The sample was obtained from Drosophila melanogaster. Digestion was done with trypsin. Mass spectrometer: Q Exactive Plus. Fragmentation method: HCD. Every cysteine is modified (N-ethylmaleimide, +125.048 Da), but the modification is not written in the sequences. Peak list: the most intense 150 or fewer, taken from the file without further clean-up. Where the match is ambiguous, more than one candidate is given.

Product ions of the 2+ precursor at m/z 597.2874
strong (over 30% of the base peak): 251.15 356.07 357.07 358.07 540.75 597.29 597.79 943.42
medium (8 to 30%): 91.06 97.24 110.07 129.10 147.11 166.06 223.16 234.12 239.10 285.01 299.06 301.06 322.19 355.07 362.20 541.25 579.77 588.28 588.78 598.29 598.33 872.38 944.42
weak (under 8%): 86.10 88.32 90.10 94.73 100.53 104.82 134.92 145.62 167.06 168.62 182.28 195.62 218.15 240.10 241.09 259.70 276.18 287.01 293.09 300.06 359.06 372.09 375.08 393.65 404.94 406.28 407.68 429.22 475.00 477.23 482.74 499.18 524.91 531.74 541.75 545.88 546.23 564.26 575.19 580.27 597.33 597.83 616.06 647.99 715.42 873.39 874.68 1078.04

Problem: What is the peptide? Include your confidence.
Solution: {"LHANGHSN(deam)GSAK": 0.98}

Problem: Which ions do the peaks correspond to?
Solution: 86.10 imm L/I | 110.07 imm H | 129.10 y_1-H2O | 147.11 y_1 | 218.15 y_2 | 223.16 a_2 | 251.15 b_2 | 322.19 b_3 | 362.20 y_4 | 407.68 b_8-H2O++ | 477.23 y_5 | 531.74 y_11-H2O++ | 540.75 y_11++ | 541.25 y_11++ isotope | 541.75 y_11++ 2nd isotope | 564.26 y_6 | 588.28 prec-H2O++ | 588.78 prec-H2O++ isotope | 597.29 prec++ | 597.79 prec++ isotope | 598.29 prec++ 2nd isotope | 872.38 y_9 | 873.39 y_9 isotope | 943.42 y_10 | 944.42 y_10 isotope

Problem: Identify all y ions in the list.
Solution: y1, y2, y4, y5, y6, y9, y10 and y11.

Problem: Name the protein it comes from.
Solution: Inositol-3-phosphate synthase (Inos, O97477), residues 546 to 557.

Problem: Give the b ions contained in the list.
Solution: b2 and b3.

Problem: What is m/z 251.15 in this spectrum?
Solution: For m/z 251.15, the assignment is b_2: the first 2 residues (LH), charge 1+.